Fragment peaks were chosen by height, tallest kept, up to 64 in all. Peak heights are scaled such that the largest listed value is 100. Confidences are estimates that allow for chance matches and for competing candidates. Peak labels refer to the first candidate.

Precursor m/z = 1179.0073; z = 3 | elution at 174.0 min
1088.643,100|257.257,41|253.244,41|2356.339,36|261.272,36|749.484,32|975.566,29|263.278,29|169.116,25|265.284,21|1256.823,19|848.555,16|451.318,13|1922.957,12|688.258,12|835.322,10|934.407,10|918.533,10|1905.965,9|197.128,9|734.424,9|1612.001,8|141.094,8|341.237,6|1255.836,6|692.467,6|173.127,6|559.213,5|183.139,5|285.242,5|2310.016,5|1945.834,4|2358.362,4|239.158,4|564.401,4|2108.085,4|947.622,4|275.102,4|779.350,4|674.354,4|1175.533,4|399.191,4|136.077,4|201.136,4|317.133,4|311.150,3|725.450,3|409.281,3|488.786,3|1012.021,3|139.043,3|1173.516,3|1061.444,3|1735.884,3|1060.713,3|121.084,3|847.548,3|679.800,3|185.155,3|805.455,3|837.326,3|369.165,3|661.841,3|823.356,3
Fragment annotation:
mz,ion
451.318,y1
564.401,y2
692.467,y3
749.484,y4
848.555,y5
947.622,y6
1060.713,y7
1256.823,y9
734.424,b4
805.455,b5
918.533,b6
975.566,b7
1088.643,b8
1922.957,b15
1905.965,b15-NH3
409.281,int PVIV
688.258,int PATEC[+57.0215]E
Ranked matches: {"[+304.2071]-VMAQALGIPATEC[+57.0215]EFVGSLPVIVVGQLK[+304.2071]": "99%"}
Share of listed intensity explained: 41%; Backbone bonds with an ion: 14 of 27; Precursor neutral mass: 3534.000 Da

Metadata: Source species: Cricetulus griseus. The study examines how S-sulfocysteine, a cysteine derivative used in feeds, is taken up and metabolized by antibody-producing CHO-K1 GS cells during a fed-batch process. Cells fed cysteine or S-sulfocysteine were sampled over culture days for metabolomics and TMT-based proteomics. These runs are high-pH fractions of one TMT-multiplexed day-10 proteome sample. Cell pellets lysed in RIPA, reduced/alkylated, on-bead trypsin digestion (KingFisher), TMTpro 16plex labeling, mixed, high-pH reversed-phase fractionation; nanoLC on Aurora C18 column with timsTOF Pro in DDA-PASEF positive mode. Conditions of this sample: run type: fraction series; strain: CHO-K1 GS; material: cells; extract: tryptic peptides, high pH reversed-phase fraction; fraction: fraction 4. The digesting enzyme was trypsin. Instrument: timsTOF Pro.